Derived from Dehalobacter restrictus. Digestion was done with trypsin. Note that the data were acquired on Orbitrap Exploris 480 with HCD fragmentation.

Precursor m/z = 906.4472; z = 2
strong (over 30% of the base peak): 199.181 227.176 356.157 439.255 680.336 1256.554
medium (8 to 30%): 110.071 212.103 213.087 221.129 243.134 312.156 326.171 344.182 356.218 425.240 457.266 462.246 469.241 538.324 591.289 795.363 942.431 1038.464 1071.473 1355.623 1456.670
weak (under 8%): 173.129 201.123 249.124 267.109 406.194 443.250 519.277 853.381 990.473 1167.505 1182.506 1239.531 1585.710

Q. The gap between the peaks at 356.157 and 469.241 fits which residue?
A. The difference is 113.084, which corresponds to leucine or isoleucine (L/I), residue mass 113.084.

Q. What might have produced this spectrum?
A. IIETVGQEFDPNLHEA
Posterior probability: 99%
Next best: -

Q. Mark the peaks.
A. 110.07 -> imm H | 173.13 -> int(TV-CO) | 199.18 -> a2 | 201.12 -> int(TV) | 212.10 -> int(PN) | 213.09 -> int(DP) | 227.18 -> b2 | 243.13 -> int(IE) | 267.11 -> int(HE) | 326.17 -> int(IET-H2O) | 344.18 -> int(IET) | 356.16 -> y3 | 356.22 -> b3 | 439.26 -> b4-H2O | 443.25 -> int(IETV) | 457.27 -> b4 | 462.25 -> int(PNLH) | 469.24 -> y4 | 538.32 -> b5-H2O | 591.29 -> int(PNLHE) | 680.34 -> y6 | 795.36 -> y7 | 942.43 -> y8 | 1071.47 -> y9 | 1182.51 -> y10-NH3 | 1239.53 -> y11-NH3 | 1256.55 -> y11 | 1355.62 -> y12 | 1456.67 -> y13 | 1585.71 -> y14